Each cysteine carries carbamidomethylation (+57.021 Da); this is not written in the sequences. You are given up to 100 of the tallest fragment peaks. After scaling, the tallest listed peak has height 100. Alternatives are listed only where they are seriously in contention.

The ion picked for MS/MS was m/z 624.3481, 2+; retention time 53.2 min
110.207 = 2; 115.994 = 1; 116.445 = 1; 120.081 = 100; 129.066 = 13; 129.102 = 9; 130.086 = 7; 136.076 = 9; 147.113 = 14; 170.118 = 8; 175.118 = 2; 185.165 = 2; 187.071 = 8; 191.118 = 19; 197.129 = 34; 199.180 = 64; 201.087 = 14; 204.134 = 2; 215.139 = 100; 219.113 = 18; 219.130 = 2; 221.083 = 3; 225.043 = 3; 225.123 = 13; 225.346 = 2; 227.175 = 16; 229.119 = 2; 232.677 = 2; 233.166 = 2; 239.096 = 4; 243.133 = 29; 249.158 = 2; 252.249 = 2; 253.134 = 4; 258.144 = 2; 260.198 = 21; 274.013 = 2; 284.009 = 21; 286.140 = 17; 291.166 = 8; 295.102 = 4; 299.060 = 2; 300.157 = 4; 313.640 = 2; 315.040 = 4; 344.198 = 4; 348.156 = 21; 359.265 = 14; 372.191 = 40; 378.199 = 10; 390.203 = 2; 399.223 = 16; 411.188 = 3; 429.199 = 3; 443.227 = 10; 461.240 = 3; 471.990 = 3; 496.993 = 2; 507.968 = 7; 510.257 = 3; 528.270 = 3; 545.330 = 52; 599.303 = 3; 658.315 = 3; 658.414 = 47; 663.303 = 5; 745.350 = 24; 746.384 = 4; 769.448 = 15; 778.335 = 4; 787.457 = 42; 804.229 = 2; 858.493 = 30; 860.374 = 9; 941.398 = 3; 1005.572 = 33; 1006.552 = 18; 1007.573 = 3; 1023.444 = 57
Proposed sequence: EIFAELGEVIK
Confidence: 99%
Not ruled out: n/a
Elemental formula: C58H94N12O18
Mass error: +0.6 ppm
Cleavages seen: 8 of 10
From protein: Ketimine reductase mu-crystallin (CRYM, Q14894)
Measured neutral mass: 1246.682 Da
Order not shown by the fragments: E1-I2, G7-E8
Peak identities: 120.081 (F immonium); 129.102 (y1-H2O); 130.086 (y1-NH3); 147.113 (y1); 187.071 (internal GE); 191.118 (internal FA-CO); 201.087 (internal AE); 215.139 (a2); 219.113 (internal FA); 225.123 (b2-H2O); 229.119 (internal EV); 243.133 (b2); 260.198 (y2); 286.140 (internal GEV); 300.157 (internal ELG); 348.156 (internal FAE); 359.265 (y3); 372.191 (b3-H2O); 390.203 (b3); 399.223 (internal LGEV); 429.199 (internal ELGE); 443.227 (b4-H2O); 461.240 (b4); 545.330 (y5); 658.414 (y6); 769.448 (y7-H2O); 787.457 (y7); 858.493 (y8)

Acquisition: Taxonomy: Homo sapiens. The fragments were produced by HCD.